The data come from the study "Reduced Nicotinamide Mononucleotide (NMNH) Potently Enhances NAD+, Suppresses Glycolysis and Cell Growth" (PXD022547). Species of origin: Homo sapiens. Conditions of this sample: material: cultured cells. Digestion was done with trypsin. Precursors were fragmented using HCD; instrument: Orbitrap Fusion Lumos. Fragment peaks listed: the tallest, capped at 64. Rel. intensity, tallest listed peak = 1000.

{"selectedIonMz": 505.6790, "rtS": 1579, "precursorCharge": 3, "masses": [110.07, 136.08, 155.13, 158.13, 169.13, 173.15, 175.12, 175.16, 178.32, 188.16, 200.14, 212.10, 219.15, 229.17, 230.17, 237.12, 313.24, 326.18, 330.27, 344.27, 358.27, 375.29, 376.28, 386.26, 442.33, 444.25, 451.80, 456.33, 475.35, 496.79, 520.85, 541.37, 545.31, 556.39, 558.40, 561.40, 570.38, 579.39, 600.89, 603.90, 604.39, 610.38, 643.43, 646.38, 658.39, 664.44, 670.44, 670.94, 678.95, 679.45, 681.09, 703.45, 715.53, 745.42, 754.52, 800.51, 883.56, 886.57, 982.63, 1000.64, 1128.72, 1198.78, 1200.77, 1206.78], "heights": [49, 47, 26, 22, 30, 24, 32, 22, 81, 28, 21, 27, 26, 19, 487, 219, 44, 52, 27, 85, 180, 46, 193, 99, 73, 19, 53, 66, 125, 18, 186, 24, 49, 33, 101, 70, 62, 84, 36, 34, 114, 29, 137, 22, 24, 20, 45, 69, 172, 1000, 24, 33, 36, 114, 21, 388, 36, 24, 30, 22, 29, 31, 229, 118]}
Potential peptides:
1) (+229.16)-KK(+229.16)PVEVK(+229.16), 0.85
2) K(+229.16)K(+229.16)PVEVK(+229.16), 0.10
The doubt is over which residue is modified.
Modifications: a TMT 6/10/11-plex tag on the N-terminus, a TMT 6/10/11-plex tag on K2 and a TMT 6/10/11-plex tag on K7
Molecular formula: C62[13C]12H130N13[15N]3O16
Calculated mass: 1514.0164 Da
Matched intensity: 35%
Backbone bonds with an ion: 6 of 6
Source protein: FACT complex subunit SSRP1 (SSRP1, Q08945)
Organism: Homo sapiens
Precursor neutral mass: 1514.015 Da
Explained peaks, assuming the first: 230.17 -> whole tag; 330.27 -> a(1); 358.27 -> b(1); 376.28 -> y(1); 456.33 -> b(4) 2+; 475.35 -> y(2); 520.85 -> b(5) 2+; 570.38 -> b(6) 2+; 579.39 -> y(6) 2+; 604.39 -> y(3); 703.45 -> y(4); 715.53 -> b(2); 800.51 -> y(5)